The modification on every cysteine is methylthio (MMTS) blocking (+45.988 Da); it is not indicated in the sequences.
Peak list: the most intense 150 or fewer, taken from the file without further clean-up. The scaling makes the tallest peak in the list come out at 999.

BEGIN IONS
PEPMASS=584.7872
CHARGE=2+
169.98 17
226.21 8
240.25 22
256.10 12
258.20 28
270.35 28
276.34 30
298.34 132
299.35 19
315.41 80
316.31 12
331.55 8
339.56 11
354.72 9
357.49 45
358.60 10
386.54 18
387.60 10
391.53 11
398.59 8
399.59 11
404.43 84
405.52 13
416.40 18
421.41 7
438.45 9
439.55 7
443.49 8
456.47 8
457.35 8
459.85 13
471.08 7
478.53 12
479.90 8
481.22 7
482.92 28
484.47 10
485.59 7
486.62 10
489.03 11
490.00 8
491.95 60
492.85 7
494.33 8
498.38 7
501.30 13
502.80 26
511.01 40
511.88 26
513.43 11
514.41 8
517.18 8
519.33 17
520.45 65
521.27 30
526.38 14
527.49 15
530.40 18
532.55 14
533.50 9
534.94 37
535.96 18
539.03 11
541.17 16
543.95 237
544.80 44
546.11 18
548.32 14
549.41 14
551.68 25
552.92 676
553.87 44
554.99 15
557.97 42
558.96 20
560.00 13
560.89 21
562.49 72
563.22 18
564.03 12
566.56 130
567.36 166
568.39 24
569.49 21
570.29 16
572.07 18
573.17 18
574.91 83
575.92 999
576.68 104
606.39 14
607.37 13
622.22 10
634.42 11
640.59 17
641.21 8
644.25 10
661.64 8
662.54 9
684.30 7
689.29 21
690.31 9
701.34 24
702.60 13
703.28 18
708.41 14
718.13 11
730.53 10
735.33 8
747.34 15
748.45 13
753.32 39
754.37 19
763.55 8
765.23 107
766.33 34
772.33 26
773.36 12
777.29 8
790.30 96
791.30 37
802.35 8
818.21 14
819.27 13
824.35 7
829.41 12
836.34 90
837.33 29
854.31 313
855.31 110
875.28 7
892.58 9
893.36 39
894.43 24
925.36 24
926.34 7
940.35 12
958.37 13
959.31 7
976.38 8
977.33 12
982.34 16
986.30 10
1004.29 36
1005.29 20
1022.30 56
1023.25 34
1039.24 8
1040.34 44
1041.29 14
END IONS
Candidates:
#1 WKTM(ox)SDKEK [99%]
Modified residues: oxidation on M4; Formula: C50H81N13O17S; Mass error: +0.4 ppm; Cleavages seen: 5 of 8; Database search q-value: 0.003; Source protein: HMG box domain-containing protein (BEMITA_LOCUS14075, A0A9P0ALQ2); Stretches of unproven order: W1-K2, M4-D6
Marked peaks: 258.20 [y2-H2O], 315.41 [b2], 404.43 [y3], 405.52 [y3 isotope], 575.92 [precursor-H2O++], 753.32 [y6], 754.37 [y6 isotope], 765.23 [b6], 766.33 [b6 isotope], 836.34 [y7-H2O], 854.31 [y7], 855.31 [y7 isotope], 893.36 [b7], 894.43 [b7 isotope], 1004.29 [b8-H2O], 1005.29 [b8-H2O isotope], 1022.30 [b8], 1023.25 [b8 isotope]

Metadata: The material is from Bemisia tabaci. Experimental condition: material: whole adult insects; medium: cotton seedlings. The peptides result from digestion with trypsin. These spectra were measured on LTQ Orbitrap Velos. Low-resolution MS/MS; allow 0.5 m/z on fragment masses.